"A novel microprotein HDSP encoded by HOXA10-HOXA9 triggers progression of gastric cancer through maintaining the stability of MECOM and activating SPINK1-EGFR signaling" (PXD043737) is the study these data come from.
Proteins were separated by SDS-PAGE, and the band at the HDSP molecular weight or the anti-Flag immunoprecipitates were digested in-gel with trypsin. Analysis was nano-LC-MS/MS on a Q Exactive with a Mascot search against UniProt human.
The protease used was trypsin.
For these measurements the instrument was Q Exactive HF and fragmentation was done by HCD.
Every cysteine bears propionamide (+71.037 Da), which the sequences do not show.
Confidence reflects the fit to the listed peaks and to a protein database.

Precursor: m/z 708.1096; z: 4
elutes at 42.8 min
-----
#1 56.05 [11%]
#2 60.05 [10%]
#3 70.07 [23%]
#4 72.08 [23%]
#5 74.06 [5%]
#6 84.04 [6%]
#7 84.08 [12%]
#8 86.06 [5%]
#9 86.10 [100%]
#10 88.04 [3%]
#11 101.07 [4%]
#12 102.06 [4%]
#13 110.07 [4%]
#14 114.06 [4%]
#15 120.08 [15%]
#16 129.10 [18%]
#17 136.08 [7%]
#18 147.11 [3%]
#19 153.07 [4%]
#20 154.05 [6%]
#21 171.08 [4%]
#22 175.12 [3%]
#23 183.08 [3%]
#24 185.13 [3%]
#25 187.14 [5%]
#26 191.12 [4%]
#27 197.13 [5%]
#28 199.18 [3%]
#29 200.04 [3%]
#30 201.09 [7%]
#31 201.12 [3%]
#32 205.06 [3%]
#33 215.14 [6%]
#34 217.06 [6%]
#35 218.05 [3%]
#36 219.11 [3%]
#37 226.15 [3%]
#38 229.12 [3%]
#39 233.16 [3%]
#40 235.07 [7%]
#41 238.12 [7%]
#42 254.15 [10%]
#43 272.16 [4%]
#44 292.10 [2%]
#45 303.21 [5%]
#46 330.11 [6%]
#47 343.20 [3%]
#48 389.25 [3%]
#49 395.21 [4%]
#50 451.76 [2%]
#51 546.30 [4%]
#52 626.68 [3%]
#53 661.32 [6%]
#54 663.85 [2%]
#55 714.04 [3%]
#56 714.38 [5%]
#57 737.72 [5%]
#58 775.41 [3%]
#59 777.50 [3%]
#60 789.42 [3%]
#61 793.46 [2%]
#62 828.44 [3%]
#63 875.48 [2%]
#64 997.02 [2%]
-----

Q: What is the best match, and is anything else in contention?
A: [Acetyl]-ASM[Oxidation]GTLAFDEYGRPFLIIKDQDRK - 0.99

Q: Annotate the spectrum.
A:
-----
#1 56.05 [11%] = ?
#2 60.05 [10%] = Imm-S
#3 70.07 [23%] = Imm-P
#4 72.08 [23%] = ?
#5 74.06 [5%] = y1^2
#6 84.04 [6%] = Imm-E-H2O
#7 84.08 [12%] = Imm-K-NH3
#8 86.06 [5%] = a1
#9 86.10 [100%] = Imm-L/I
#10 88.04 [3%] = Imm-D
#11 101.07 [4%] = Imm-Q
#12 102.06 [4%] = Imm-E
#13 110.07 [4%] = ?
#14 114.06 [4%] = b1
#15 120.08 [15%] = Imm-F
#16 129.10 [18%] = y1-H2O
#17 136.08 [7%] = Imm-Y
#18 147.11 [3%] = y1
#19 153.07 [4%] = ?
#20 154.05 [6%] = ?
#21 171.08 [4%] = ?
#22 175.12 [3%] = ?
#23 183.08 [3%] = b2-H2O
#24 185.13 [3%] = internal LA
#25 187.14 [5%] = internal TL-CO
#26 191.12 [4%] = internal AF-CO
#27 197.13 [5%] = internal TL-H2O
#28 199.18 [3%] = ?
#29 200.04 [3%] = ?
#30 201.09 [7%] = b2
#31 201.12 [3%] = ?
#32 205.06 [3%] = internal M[Oxidation]G
#33 215.14 [6%] = internal TL
#34 217.06 [6%] = internal SM[Oxidation]-H2O
#35 218.05 [3%] = ?
#36 219.11 [3%] = internal AF
#37 226.15 [3%] = ?
#38 229.12 [3%] = ?
#39 233.16 [3%] = ?
#40 235.07 [7%] = internal SM[Oxidation]
#41 238.12 [7%] = ?
#42 254.15 [10%] = internal GTL-H2O
#43 272.16 [4%] = internal GTL
#44 292.10 [2%] = internal SM[Oxidation]G
#45 303.21 [5%] = y2
#46 330.11 [6%] = b3-H2O
#47 343.20 [3%] = internal GTLA
#48 389.25 [3%] = ?
#49 395.21 [4%] = y6^2
#50 451.76 [2%] = y7^2
#51 546.30 [4%] = y4
#52 626.68 [3%] = y15^3
#53 661.32 [6%] = y5
#54 663.85 [2%] = ?
#55 714.04 [3%] = y17^3
#56 714.38 [5%] = y17^3+i
#57 737.72 [5%] = y18^3
#58 775.41 [3%] = y19^3
#59 777.50 [3%] = ?
#60 789.42 [3%] = y6
#61 793.46 [2%] = y13^2
#62 828.44 [3%] = ?
#63 875.48 [2%] = ?
#64 997.02 [2%] = y16^2
-----

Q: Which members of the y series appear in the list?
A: y1, y2, y4, y5, y6, y7, y13, y15, y16, y17, y18 and y19.